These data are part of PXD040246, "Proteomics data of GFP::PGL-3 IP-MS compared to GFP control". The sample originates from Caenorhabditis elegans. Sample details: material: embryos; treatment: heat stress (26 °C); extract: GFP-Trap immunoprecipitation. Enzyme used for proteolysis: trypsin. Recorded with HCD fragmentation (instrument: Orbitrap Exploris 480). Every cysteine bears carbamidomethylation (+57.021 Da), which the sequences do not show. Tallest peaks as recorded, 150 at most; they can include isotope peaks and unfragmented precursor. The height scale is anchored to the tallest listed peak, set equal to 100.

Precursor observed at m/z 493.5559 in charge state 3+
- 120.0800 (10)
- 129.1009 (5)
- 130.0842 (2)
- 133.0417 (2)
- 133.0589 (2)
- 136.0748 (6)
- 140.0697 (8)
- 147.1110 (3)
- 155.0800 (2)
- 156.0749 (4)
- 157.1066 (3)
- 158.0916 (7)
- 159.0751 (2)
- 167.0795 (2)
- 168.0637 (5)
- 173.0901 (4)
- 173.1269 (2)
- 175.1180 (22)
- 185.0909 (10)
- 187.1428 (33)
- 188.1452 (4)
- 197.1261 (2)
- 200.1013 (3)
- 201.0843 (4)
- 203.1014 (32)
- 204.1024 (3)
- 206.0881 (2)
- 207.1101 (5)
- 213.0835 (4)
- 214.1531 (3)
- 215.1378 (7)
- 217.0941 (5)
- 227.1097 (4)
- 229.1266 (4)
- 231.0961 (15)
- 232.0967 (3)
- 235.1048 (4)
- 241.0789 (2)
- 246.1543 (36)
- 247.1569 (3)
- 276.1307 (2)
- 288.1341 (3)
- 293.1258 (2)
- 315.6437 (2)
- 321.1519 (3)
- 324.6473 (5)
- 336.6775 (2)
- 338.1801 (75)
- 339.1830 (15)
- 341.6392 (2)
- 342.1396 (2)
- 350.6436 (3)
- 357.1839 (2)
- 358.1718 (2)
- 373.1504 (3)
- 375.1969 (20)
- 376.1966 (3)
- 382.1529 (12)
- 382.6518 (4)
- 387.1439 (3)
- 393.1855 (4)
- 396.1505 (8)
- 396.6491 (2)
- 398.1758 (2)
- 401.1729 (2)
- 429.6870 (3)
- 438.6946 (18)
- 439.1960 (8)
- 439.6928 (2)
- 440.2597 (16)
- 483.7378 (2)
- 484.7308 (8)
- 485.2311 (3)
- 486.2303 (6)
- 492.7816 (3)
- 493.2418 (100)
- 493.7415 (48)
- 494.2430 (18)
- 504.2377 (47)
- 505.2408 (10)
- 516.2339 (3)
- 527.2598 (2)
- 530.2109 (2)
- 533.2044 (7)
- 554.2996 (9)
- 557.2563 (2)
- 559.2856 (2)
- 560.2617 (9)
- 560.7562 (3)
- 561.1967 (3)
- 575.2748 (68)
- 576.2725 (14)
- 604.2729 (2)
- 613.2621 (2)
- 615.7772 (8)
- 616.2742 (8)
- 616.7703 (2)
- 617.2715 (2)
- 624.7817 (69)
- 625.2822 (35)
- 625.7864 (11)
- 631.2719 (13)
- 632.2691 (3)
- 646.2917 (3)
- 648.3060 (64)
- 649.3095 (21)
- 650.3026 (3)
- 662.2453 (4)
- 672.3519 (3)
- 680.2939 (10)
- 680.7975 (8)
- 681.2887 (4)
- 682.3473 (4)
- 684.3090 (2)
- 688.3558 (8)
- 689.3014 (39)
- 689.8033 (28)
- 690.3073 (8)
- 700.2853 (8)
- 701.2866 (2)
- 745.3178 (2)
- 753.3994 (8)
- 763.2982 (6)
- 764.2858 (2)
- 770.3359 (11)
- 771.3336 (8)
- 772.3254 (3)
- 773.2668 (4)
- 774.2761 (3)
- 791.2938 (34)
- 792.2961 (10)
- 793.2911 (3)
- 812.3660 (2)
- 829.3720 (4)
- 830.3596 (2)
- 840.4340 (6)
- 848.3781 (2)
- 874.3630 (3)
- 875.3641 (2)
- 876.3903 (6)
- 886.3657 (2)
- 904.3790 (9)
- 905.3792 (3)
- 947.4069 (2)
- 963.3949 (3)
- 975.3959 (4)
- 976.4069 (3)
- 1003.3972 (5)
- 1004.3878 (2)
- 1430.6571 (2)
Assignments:
133.0417: immonium C(cam)
157.1066: y1-H2O
158.0916: y1-NH3
173.0901: internal AE-CO
175.1180: y1
201.0843: internal AE
203.1014: a2
204.1024: a2 M+1
213.0835: b2-H2O
229.1266: y2-NH3
231.0961: b2
232.0967: b2 M+1
246.1543: y2
247.1569: y2 M+1
357.1839: y3-H2O
358.1718: y3-NH3
375.1969: y3
376.1966: y3 M+1
387.1439: b6-H2O^2
396.1505: b6^2
396.6491: b6^2 M+1
401.1729: internal ERD
486.2303: y4-H2O
504.2377: y4
505.2408: y4 M+1
516.2339: b4
560.2617: y9^2
575.2748: y5
615.7772: y10-H2O^2
616.2742: y10-H2O^2 M+1
616.7703: y10-H2O^2 M+2
617.2715: y10-H2O^2 M+3
624.7817: y10^2
625.2822: y10^2 M+1
625.7864: y10^2 M+2
680.2939: y11-H2O^2
680.7975: y11-H2O^2 M+1
688.3558: y6
689.3014: y11^2
689.8033: y11^2 M+1
690.3073: y11^2 M+2
763.2982: a6
791.2938: b6
792.2961: b6 M+1
886.3657: b7-H2O
904.3790: b7
905.3792: b7 M+1
Best candidate: TEERDCLAEEAR (confidence 0.99)
Modified residues: only the fixed ones
Formula: C57H95N19O25S
Calculated monoisotopic mass: 1477.6467 Da
Precursor error: -0.6 ppm
Intensity explained: 45%
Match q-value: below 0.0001
Measured neutral mass: 1477.646 Da